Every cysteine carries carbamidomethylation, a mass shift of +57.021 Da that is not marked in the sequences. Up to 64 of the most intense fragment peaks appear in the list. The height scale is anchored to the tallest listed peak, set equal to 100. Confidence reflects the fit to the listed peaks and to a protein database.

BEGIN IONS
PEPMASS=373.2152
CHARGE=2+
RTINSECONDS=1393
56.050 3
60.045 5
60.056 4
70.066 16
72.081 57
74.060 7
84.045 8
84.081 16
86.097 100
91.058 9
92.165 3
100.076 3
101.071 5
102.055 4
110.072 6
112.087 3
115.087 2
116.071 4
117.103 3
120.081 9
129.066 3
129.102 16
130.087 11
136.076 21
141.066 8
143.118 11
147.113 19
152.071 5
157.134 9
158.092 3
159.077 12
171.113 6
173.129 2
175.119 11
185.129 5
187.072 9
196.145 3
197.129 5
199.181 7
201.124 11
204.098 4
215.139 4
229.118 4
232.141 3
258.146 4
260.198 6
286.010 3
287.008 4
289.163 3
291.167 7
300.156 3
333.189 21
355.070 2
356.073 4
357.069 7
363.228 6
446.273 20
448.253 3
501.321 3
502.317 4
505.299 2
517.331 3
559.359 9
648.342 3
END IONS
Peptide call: ADIITGR [highly likely, 95%]
Formula: C31H56N10O11 | Precursor mass error: +3.8 ppm | Intensity explained: 35% | Bonds covered: 5 of 6 | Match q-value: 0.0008 | Observed mass: 744.416 Da
Annotated peaks:
| m/z | ion |
|---|---|
| 86.097 | Imm-L/I |
| 333.189 | y3 |
| 446.273 | y4 |
| 159.077 | a2 |
| 175.119 | y1 |
| 187.072 | b2 |
| 559.359 | y5 |
| 74.060 | Imm-T |
| 158.092 | y1-NH3 |
| 300.156 | b3 |
| 232.141 | y2 |
| 112.087 | Imm-R-NH3 |

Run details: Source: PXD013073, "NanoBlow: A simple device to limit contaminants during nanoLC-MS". Source organism: Mus musculus. Conditions of this sample: material: brain tryptic digest; dose: 100 ng peptide injected. The digesting enzyme was trypsin. Which instrument and fragmentation? Q Exactive and HCD.